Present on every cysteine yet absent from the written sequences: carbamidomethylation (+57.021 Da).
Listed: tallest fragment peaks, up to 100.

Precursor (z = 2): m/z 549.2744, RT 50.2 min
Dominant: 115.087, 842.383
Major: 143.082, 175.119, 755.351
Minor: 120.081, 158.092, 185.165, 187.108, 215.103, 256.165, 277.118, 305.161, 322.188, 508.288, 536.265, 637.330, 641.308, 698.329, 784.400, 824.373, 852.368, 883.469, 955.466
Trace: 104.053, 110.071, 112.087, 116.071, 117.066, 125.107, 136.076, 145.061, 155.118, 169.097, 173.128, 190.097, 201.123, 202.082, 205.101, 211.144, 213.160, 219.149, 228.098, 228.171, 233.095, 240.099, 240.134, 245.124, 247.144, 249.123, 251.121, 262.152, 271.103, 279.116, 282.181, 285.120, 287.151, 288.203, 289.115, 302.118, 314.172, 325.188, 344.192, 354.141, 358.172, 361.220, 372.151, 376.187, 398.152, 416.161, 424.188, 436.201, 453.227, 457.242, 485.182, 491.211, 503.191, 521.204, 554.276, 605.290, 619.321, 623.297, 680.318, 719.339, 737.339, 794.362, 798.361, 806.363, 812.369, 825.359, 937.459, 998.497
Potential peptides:
1) [Carbamyl]-VLSGGSTMFR, 99%
Modifications: carbamylation on the N-terminus; Chemical formula: C46H76N14O15S; Error: +0.7 ppm; Matched intensity: 74%; Backbone bonds with an ion: 9 of 9
Labelled peaks: 104.053 is Imm-M | 112.087 is Imm-R-NH3 | 115.087 is a1 | 117.066 is internal SG-CO | 120.081 is Imm-F | 143.082 is b1 | 145.061 is internal SG | 158.092 is y1-NH3 | 173.128 is internal LS-CO | 175.119 is y1 | 201.123 is internal LS | 202.082 is internal SGG | 205.101 is internal TM-CO | 228.171 is a2 | 233.095 is internal TM | 251.121 is internal MF-CO | 256.165 is b2 | 279.116 is internal MF | 289.115 is internal SGGS | 305.161 is y2-NH3 | 322.188 is y2 | 325.188 is b3-H2O | 436.201 is y3-NH3 | 453.227 is y3 | 457.242 is b5 | 536.265 is y4-H2O | 554.276 is y4 | 623.297 is y5-H2O | 641.308 is y5 | 680.318 is y6-H2O | 698.329 is y6 | 737.339 is y7-H2O | 755.351 is y7 | 824.373 is y8-H2O | 825.359 is y8-NH3 | 842.383 is y8 | 937.459 is y9-H2O | 955.466 is y9

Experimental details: The sample was taken from Homo sapiens. Recorded for this sample: clinical group: histologically normal; time: adult; material: monocytes; extract: basic reversed-phase peptide fractionation; method: basic reversed-phase fractionation, LTQ Orbitrap Velos; fraction: 19. MS/MS fragmentation: HCD.